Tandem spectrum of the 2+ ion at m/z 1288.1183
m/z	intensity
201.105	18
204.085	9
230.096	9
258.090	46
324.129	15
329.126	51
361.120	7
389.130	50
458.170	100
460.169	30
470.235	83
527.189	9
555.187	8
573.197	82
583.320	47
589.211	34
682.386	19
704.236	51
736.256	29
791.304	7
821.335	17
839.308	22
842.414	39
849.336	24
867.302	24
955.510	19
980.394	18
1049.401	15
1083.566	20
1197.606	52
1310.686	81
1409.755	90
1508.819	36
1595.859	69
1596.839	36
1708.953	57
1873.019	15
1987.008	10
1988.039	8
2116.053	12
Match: MPC[+57.0215]AEDYLSVVLNQLC[+57.0215]VLH[+57.0215]EK 55% or MPC[+57.0215]AEDYLSVVLNQLC[+57.0215]VLHE[+57.0215]K 20%
Observed mass: 2574.222 Da
Annotated peaks, assuming the first: [(201.105, "a2"), (230.096, "internal PC[+57.0215]-CO"), (258.090, "internal PC[+57.0215]"), (324.129, "internal H[+57.0215]E"), (329.126, "internal PC[+57.0215]A"), (361.120, "internal C[+57.0215]AE"), (389.130, "b3"), (458.170, "internal PC[+57.0215]AE"), (460.169, "b4"), (470.235, "y3"), (573.197, "internal PC[+57.0215]AED"), (583.320, "y4"), (589.211, "b5"), (682.386, "y5"), (704.236, "b6"), (736.256, "internal PC[+57.0215]AEDY"), (839.308, "a7"), (842.414, "y6"), (867.302, "b7"), (955.510, "y7"), (980.394, "b8"), (1049.401, "b9-H2O"), (1083.566, "y8"), (1197.606, "y9"), (1310.686, "y10"), (1409.755, "y11"), (1508.819, "y12"), (1595.859, "y13"), (1708.953, "y14"), (1987.008, "y16"), (2116.053, "y17")]

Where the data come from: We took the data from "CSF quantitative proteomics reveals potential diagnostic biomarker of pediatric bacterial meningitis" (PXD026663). Material from Homo sapiens was analysed. Conditions of this sample: material: cerebrospinal fluid. Proteolysis was carried out with trypsin. The spectra were recorded on Q Exactive. Fragment m/z values are singly charged equivalents where a charge could be assigned, and as recorded otherwise.